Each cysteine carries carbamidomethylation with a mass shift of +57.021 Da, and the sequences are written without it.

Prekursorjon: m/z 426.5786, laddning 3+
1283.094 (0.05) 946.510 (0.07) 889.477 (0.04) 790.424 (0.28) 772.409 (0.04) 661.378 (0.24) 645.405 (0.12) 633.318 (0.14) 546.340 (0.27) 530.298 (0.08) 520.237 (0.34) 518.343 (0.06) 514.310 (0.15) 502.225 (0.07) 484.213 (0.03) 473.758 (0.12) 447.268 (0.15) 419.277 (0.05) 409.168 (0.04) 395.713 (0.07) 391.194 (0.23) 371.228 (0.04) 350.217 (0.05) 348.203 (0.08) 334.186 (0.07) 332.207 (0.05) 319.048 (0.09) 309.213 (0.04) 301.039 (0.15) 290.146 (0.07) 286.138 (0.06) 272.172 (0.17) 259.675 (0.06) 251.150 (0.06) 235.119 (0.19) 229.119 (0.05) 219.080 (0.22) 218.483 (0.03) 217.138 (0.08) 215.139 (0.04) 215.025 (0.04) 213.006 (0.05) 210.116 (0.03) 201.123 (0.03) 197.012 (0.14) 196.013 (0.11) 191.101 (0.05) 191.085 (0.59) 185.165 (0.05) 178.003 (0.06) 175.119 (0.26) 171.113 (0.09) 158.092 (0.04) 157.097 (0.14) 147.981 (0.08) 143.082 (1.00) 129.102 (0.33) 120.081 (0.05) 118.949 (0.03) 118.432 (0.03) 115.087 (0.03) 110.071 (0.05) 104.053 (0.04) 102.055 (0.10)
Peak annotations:
175.119 → y1 +R
290.146 → y2 +D
391.194 → y3 +T
520.237 → y4 +E
633.318 → y5 +I
334.186 → b3 +VPH
447.268 → b4 +L
546.340 → b5 +V
645.405 → b6 +V
158.092 → y1-NH3
502.225 → y4-H2O
419.277 → a4
518.343 → a5
348.203 → internal-PHL
350.217 → internal-HLV
102.055 → imm. E
110.071 → imm. H
Possible identities:
1. VPHLVVIETDR (0.99)
Formula: C57H96N16O17 | Explained intensity: 28% | Cleavages seen: 8 of 10 | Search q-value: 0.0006 | From protein: Large ribosomal subunit protein uL30m (CHLRE_05g234659v5, A0A2K3DSP9) | Position in protein: 59-69 | Taxon: Chlamydomonas reinhardtii
Probably co-isolated: SMLGVEFNKPR (3+, m/z 426.56): b2 219.080, y2 272.172, y4 514.310, y5 661.378, y6 790.424, y8 946.510

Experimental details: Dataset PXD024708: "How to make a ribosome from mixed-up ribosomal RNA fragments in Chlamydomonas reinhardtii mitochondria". organism=Chlamydomonas reinhardtii. Proteins were subjected to digestion with trypsin. Acquisition was done on Q Exactive.